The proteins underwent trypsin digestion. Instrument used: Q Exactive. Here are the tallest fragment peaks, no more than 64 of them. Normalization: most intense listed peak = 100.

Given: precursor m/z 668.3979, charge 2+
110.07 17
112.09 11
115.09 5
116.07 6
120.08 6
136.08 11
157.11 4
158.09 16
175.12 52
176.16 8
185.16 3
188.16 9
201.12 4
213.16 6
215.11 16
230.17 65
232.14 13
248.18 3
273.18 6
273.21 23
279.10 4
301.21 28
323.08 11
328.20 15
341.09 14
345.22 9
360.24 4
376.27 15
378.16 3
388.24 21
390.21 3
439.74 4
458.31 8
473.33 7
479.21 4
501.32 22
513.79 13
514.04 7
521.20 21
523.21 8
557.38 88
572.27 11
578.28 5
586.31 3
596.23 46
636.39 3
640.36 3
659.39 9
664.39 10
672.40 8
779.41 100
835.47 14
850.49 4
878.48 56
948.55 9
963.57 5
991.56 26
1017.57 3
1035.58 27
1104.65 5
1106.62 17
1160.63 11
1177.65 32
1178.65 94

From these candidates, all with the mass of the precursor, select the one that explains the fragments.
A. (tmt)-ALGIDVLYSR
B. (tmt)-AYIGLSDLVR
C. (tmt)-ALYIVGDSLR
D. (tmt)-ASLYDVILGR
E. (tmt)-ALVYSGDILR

(tmt)-ASLYDVILGR (D). In terms of matched b and y ions, the counts are 3 for A, 3 for B, 3 for C, 17 for D and 3 for E.

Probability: 99%
Peak annotations:
R-NH3 immonium	112.09
Y immonium	136.08
y1-H2O	157.11
y1-NH3	158.09
y1	175.12
internal VI-CO	185.16
internal SL	201.12
internal VI	213.16
y2-NH3	215.11
intact tag	230.17
y2	232.14
a1	273.21
internal YD	279.10
b1	301.21
y3-NH3	328.20
y3	345.22
a2	360.24
internal YDV	378.16
b2	388.24
y4	458.31
a3	473.33
internal SLYD	479.21
b3	501.32
y5	557.38
a4	636.39
p-H2O²⁺	659.39
b4	664.39
y6	672.40
b5	779.41
y7	835.47
a6	850.49
b6	878.48
y8	948.55
a7	963.57
b7	991.56
y9-H2O	1017.57
y9	1035.58
b8	1104.65